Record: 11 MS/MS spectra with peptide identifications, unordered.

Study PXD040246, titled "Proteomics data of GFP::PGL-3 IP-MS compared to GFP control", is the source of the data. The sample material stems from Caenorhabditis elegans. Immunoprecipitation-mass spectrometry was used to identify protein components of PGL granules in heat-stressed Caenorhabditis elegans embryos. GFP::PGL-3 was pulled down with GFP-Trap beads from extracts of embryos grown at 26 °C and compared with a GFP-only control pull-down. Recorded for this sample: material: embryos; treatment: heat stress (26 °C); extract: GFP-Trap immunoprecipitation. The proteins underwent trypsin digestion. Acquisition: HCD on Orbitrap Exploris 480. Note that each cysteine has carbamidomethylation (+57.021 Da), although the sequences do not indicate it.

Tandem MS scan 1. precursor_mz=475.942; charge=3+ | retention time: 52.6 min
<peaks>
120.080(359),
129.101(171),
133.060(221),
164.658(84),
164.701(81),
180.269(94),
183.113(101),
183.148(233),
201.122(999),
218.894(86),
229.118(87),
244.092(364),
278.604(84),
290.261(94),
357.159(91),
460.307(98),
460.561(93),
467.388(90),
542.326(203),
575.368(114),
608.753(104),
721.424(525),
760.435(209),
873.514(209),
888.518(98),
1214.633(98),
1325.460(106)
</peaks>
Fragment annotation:
- 460.307: y4
- 760.435: y6 +YH
- 873.514: y7 +L
- 542.326: y9²⁺ +PI
- 244.092: b2 +DQ
- 129.101: y1-H2O
Matches: {"DQVPILYHILSK": "90%"}
Share of listed intensity explained: 25% | Backbone bonds with an ion: 5 of 11

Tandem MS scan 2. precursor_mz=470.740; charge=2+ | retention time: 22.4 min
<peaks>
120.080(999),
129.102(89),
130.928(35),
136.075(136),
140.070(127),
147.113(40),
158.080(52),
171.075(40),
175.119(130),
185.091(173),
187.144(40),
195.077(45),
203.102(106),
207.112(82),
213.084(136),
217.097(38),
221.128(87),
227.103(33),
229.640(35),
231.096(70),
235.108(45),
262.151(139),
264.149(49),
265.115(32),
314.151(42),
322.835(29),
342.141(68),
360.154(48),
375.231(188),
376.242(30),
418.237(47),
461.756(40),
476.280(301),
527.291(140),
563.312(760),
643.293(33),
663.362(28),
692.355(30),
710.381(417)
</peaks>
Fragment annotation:
- 175.119: y1 +R
- 262.151: y2 +S
- 375.231: y3 +L
- 476.280: y4 +T
- 563.312: y5 +S
- 710.381: y6 +F
- 231.096: b2 +ET
- 229.640: y4-H2O²⁺
- 213.084: b2-H2O
- 360.154: b3-H2O
- 203.102: a2
- 207.112: FS-CO internal
- 217.097: FS-H2O internal
- 235.108: FS internal
- 120.080: imm F
Matches: {"ETFSTLSR": "99%"}
Share of listed intensity explained: 70% | Backbone bonds with an ion: 6 of 7

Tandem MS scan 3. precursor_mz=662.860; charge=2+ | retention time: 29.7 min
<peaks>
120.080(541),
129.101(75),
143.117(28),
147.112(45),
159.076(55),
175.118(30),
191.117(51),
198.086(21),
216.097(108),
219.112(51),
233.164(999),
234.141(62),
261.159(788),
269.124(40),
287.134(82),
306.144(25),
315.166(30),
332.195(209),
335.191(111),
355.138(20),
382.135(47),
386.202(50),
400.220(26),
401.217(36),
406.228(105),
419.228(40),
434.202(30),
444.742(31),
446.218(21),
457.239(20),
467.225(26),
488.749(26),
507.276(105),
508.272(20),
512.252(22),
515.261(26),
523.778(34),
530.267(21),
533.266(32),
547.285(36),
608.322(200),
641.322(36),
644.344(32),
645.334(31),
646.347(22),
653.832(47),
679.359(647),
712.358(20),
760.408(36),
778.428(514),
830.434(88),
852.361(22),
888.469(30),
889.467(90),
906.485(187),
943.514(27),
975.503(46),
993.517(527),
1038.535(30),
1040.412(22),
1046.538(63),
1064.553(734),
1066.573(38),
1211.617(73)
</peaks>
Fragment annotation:
- 147.112: y1 +K
- 234.141: y2 +S
- 335.191: y3 +T
- 406.228: y4 +A
- 507.276: y5 +T
- 608.322: y6 +T
- 679.359: y7 +A
- 778.428: y8 +V
- 906.485: y9 +Q
- 993.517: y10 +S
- 1064.553: y11 +A
- 1211.617: y12 +F
- 261.159: b2 +LF
- 332.195: b3 +A
- 419.228: b4 +S
- 547.285: b5 +Q
- 646.347: b6 +V
- 129.101: y1-H2O
- 888.469: y9-H2O
- 444.742: y9-H2O²⁺
- 975.503: y10-H2O
- 488.749: y10-NH3²⁺
- 1046.538: y11-H2O
- 523.778: y11-H2O²⁺
- 401.217: b4-H2O
- 233.164: a2
- 159.076: AS internal
- 191.117: FA-CO internal
- 198.086: SQ-H2O internal
- 216.097: SQ internal
- 219.112: FA internal
- 269.124: ASQ-H2O internal
- 287.134: ASQ internal
- 306.144: FAS internal
- 315.166: SQV internal
- 386.202: ASQV internal
- 400.220: QVAT internal
- 434.202: FASQ internal
- 120.080: imm F
Matches: {"LFASQVATTATSK": "99%"}
Share of listed intensity explained: 89% | Backbone bonds with an ion: 12 of 12

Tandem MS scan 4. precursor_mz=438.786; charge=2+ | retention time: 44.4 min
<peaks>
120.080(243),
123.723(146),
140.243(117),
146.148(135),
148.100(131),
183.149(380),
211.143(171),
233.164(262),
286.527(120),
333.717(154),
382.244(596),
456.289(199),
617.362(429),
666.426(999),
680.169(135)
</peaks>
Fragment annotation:
- 456.289: y4
- 666.426: y6 +PL
- 333.717: y6²⁺
- 382.244: y7²⁺ +P
- 211.143: b2 +LP
- 183.149: a2
Matches: {"LPPLPALR": "90%"}
Share of listed intensity explained: 59% | Backbone bonds with an ion: 3 of 7

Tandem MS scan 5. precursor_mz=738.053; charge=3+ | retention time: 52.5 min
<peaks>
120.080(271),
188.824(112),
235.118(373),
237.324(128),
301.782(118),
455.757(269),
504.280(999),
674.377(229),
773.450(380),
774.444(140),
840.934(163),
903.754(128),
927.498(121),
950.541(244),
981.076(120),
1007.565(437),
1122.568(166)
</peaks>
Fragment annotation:
- 674.377: y6
- 773.450: y7 +V
- 455.757: y8²⁺ +H
- 1007.565: y9 +P
- 504.280: y9²⁺
- 1122.568: y10 +D
- 840.934: y15²⁺
- 235.118: PH internal
Matches: {"LGLTM[+15.9949]SQMVIDPHVLDATVR": "85%"}
Share of listed intensity explained: 69% | Backbone bonds with an ion: 6 of 19

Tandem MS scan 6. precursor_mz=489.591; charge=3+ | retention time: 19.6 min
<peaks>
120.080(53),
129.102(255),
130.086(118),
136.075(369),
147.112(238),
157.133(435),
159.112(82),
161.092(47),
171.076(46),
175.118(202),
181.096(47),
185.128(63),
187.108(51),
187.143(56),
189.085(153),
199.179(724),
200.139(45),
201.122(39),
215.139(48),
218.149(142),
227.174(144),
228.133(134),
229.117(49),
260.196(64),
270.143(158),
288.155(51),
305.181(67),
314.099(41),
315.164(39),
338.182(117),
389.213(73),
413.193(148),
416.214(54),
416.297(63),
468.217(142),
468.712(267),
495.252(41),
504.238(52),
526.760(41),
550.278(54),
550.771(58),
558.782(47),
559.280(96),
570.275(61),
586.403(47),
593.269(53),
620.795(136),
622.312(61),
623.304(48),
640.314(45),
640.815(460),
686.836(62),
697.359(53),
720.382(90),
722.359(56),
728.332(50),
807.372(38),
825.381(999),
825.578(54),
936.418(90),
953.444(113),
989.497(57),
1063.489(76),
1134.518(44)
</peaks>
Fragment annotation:
- 175.118: y1 +R
- 389.213: y3 +VD
- 504.238: y4 +D
- 728.332: y6 +SH
- 825.381: y7 +P
- 413.193: y7²⁺
- 953.444: y8 +Q
- 526.760: y9²⁺ +V
- 570.275: y10²⁺ +S
- 620.795: y11²⁺ +T
- 227.174: b2 +II
- 807.372: y7-H2O
- 936.418: y8-NH3
- 468.217: y8-H2O²⁺
- 468.712: y8-NH3²⁺
- 199.179: a2
- 159.112: SV-CO internal
- 161.092: TS-CO internal
- 171.076: TS-H2O internal
- 187.108: SV internal
- 187.143: IT-CO internal
- 189.085: TS internal
- 200.139: VQ-CO internal
- 215.139: IT internal
- 228.133: VQ internal
- 270.143: TSV-H2O internal
- 288.155: TSV internal
- 315.164: SVQ internal
- 416.214: TSVQ internal
Matches: {"IITSVQPSHDVDR": "99%"}
Share of listed intensity explained: 54% | Backbone bonds with an ion: 9 of 12

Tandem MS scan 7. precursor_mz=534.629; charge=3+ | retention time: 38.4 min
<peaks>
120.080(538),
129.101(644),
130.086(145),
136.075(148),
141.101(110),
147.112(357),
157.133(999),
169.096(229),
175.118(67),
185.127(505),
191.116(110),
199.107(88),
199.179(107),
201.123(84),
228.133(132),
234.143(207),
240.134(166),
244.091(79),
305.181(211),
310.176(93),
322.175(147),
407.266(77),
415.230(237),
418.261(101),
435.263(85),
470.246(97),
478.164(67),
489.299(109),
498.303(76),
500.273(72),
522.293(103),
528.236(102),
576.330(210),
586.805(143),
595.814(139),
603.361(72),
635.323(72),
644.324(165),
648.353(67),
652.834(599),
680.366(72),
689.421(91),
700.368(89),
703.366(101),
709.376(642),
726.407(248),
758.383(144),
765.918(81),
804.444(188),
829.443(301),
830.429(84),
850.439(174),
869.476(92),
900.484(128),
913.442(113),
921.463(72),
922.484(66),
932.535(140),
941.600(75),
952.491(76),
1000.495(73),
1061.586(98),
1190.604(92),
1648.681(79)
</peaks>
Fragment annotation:
- 147.112: y1 +K
- 234.143: y2 +S
- 305.181: y3 +A
- 418.261: y4 +L
- 489.299: y5 +A
- 576.330: y6 +S
- 689.421: y7 +L
- 804.444: y8 +D
- 932.535: y9 +K
- 1061.586: y10 +E
- 595.814: y11²⁺ +E
- 652.834: y12²⁺ +N
- 709.376: y13²⁺ +I
- 765.918: y14²⁺ +L
- 185.127: b2 +AL
- 129.101: y1-H2O
- 130.086: y1-NH3
- 201.123: y4-NH3²⁺
- 586.805: y11-H2O²⁺
- 644.324: y12-NH3²⁺
- 700.368: y13-H2O²⁺
- 157.133: a2
- 228.133: IN internal
- 244.091: NE internal
Matches: {"ALINEEKDLSALASK": "99%"}
Share of listed intensity explained: 56% | Backbone bonds with an ion: 14 of 14

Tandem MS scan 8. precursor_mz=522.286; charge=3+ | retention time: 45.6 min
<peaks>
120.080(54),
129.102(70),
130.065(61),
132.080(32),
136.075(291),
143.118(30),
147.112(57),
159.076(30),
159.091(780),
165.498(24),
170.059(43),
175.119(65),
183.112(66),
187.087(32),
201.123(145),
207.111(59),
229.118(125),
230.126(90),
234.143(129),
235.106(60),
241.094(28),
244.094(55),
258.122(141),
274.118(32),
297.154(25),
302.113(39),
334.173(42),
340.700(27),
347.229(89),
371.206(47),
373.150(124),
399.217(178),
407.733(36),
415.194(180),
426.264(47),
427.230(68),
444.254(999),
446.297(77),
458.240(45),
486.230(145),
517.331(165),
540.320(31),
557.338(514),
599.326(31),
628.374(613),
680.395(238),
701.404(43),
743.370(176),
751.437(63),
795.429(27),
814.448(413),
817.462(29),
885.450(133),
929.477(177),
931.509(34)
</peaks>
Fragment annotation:
- 147.112: y1 +K
- 234.143: y2 +S
- 347.229: y3 +L
- 446.297: y4 +V
- 517.331: y5 +A
- 680.395: y6 +Y
- 340.700: y6²⁺
- 751.437: y7 +A
- 426.264: b4
- 743.370: b7 +MAD
- 885.450: b9 +AA
- 129.102: y1-H2O
- 334.173: YAV internal
- 136.075: imm Y
Matches: {"KPSIMADAAYAVLSK": "99%"}
Share of listed intensity explained: 22% | Backbone bonds with an ion: 9 of 14

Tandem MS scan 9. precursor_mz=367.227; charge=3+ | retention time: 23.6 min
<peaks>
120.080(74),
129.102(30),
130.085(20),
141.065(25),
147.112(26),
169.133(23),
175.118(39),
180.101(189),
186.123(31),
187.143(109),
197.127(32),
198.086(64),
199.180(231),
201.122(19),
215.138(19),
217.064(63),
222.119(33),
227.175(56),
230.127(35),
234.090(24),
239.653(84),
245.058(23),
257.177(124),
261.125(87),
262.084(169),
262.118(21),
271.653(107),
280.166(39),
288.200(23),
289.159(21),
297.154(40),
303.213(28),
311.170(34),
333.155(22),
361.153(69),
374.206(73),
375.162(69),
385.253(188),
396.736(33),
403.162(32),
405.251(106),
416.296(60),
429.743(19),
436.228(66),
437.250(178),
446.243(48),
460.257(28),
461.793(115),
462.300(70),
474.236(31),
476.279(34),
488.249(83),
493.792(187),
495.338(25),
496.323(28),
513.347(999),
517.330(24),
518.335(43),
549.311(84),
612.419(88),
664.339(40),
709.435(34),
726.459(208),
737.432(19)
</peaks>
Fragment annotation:
- 147.112: y1 +K
- 303.213: y2 +R
- 416.296: y3 +I
- 513.347: y4 +P
- 257.177: y4²⁺
- 612.419: y5 +V
- 726.459: y6 +N
- 437.250: y7²⁺ +M[+15.9949]
- 493.792: y8²⁺ +L
- 227.175: b2 +LL
- 374.206: b3 +M[+15.9949]
- 488.249: b4 +N
- 129.102: y1-H2O
- 130.085: y1-NH3
- 495.338: y4-H2O
- 496.323: y4-NH3
- 709.435: y6-NH3
- 405.251: y7-CH4SO²⁺
- 461.793: y8-CH4SO²⁺
- 199.180: a2
- 460.257: a4
- 169.133: VP-CO internal
- 197.127: VP internal
- 234.090: M[+15.9949]N-CO internal
- 261.125: LM[+15.9949] internal
- 262.084: M[+15.9949]N internal
- 311.170: NVP internal
- 361.153: M[+15.9949]NV internal
- 474.236: LM[+15.9949]NV internal
Matches: {"LLM[+15.9949]NVPIRK": "99%"}
Share of listed intensity explained: 63% | Backbone bonds with an ion: 8 of 8

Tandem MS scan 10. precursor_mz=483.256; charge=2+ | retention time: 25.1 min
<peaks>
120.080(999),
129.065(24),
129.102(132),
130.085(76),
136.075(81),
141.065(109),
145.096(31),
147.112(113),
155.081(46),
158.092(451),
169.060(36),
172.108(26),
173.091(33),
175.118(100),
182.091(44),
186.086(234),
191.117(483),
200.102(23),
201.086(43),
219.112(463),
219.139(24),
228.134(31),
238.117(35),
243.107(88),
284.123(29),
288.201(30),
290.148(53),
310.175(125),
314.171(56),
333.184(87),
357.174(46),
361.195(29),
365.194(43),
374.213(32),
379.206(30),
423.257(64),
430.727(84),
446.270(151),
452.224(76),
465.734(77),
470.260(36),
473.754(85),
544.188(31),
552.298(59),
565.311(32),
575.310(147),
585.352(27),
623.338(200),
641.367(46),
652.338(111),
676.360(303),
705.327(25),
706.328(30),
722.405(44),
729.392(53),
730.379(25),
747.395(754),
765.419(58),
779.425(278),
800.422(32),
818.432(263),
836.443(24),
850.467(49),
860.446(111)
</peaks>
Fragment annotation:
- 175.118: y1 +R
- 333.184: y3 +GT
- 446.270: y4 +L
- 575.310: y5 +E
- 676.360: y6 +T
- 747.395: y7 +A
- 818.432: y8 +A
- 219.112: b2 +FA
- 290.148: b3 +A
- 158.092: y1-NH3
- 365.194: y7-H2O²⁺
- 800.422: y8-H2O
- 191.117: a2
- 145.096: AT-CO internal
- 155.081: AT-H2O internal
- 173.091: AT internal
- 120.080: imm F
Matches: {"FAATELGTR": "99%"}
Share of listed intensity explained: 59% | Backbone bonds with an ion: 7 of 8

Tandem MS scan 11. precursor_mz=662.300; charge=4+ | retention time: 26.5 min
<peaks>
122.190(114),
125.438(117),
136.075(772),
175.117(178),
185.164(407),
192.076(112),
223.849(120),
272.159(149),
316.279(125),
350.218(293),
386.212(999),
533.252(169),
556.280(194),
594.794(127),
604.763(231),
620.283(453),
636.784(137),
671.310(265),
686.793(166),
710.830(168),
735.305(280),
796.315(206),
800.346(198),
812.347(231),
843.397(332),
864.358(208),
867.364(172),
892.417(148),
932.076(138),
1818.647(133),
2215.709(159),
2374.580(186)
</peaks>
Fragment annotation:
- 175.117: y1 +R
- 386.212: y3 +PN
- 533.252: y4 +M[+15.9949]
- 620.283: y5 +S
- 735.305: y6 +D
- 864.358: y7 +E
- 350.218: b3 +IVH
- 710.830: b12²⁺
- 556.280: y5-CH4SO
- 671.310: y6-CH4SO
- 800.346: y7-CH4SO
- 604.763: y10-H2O²⁺
- 185.164: a2
- 136.075: imm Y
Matches: {"IVHSIDFYNHGHYAQEDSM[+15.9949]PNR": "90%"}
Share of listed intensity explained: 63% | Backbone bonds with an ion: 8 of 21